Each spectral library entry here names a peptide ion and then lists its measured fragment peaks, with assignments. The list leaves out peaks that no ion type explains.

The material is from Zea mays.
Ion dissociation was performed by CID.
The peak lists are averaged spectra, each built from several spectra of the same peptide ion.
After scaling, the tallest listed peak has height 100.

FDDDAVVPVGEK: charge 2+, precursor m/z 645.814
1143.534 : 18 "y11"
1028.510 : 34 "y10"
913.487 : 21 "y9"
798.461 : 33 "y8"
762.316 : 9 "b7"
727.425 : 51 "y7"
663.250 : 31 "b6"
635.258 : 14 "a6"
628.357 : 78 "y6"
564.186 : 24 "b5"
546.174 : 6 "b5-H2O"
536.192 : 19 "a5"
529.289 : 100 "y5"
493.150 : 22 "b4"
475.139 : 12 "b4-H2O"
432.243 : 9 "y4"
417.115 : 8 "int(DDDA)"
383.184 : 6 "int(PVGE)"
333.171 : 12 "y3"
302.091 : 13 "int(DDA)"
263.099 : 19 "b2"
Confidence: 0.99

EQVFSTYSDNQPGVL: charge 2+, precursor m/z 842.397
1299.534 : 28 "b11"
1282.516 : 11 "b11-NH3"
1281.522 : 7 "b11-H2O"
1171.482 : 10 "b10"
1093.506 : 6 "y10"
1057.438 : 6 "b9"
993.462 : 9 "y9+i"
992.460 : 8 "y9"
942.400 : 6 "b8"
924.404 : 9 "b8-H2O"
855.380 : 17 "b7"
837.368 : 14 "b7-H2O"
829.399 : 16 "y8"
742.367 : 5 "y7"
692.312 : 13 "b6"
674.306 : 17 "b6-H2O"
591.272 : 10 "b5"
573.262 : 9 "b5-H2O"
513.295 : 8 "y5"
504.241 : 20 "b4"
486.231 : 11 "b4-H2O"
385.239 : 100 "y4"
357.171 : 24 "b3"
339.162 : 18 "b3-H2O"
258.105 : 9 "b2"
254.147 : 8 "int(PGV)"
240.094 : 7 "b2-H2O"
Confidence: 0.99

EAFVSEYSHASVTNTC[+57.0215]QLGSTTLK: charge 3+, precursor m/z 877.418
1307.559 : 4 "b12"
1289.554 : 6 "b12-H2O"
1092.498 : 70 "y20^2"
1084.972 : 13 "b20^2"
1084.496 : 20 "y20-NH3^2+i"
1083.991 : 11 "y20-NH3^2"
1048.982 : 14 "y19^2"
1007.508 : 45 "y9"
984.458 : 20 "y18^2"
902.932 : 20 "y17^2"
871.734 : 100 "p-NH3^3"
871.406 : 41 "p-H2O^3"
847.474 : 67 "y8"
812.351 : 20 "b15^2"
810.710 : 17 "y22^3"
762.332 : 13 "b14^2+i"
761.840 : 12 "b14^2"
719.421 : 55 "y7"
695.814 : 13 "b13-H2O^2"
662.325 : 47 "y12^2"
653.313 : 14 "y12-H2O^2"
611.794 : 18 "y11^2"
606.336 : 75 "y6"
549.319 : 24 "y5"
429.203 : 15 "b4-H2O"
348.151 : 27 "b3"
Confidence: 0.99

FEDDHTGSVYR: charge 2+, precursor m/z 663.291
1049.430 : 22 "y9"
934.411 : 18 "y8"
819.400 : 15 "y7"
784.273 : 15 "b7-H2O"
682.345 : 82 "y6"
654.777 : 100 "p-NH3^2"
654.287 : 41 "p-H2O^2"
644.221 : 21 "b5"
589.747 : 34 "y10^2"
581.287 : 26 "y5"
580.750 : 19 "y10-H2O^2"
525.232 : 17 "y9^2"
524.273 : 28 "y4"
467.714 : 17 "y8^2"
458.713 : 22 "y8-H2O^2"
410.201 : 17 "y7^2"
321.143 : 23 "y2-NH3"
249.114 : 16 "a2"
Confidence: 0.99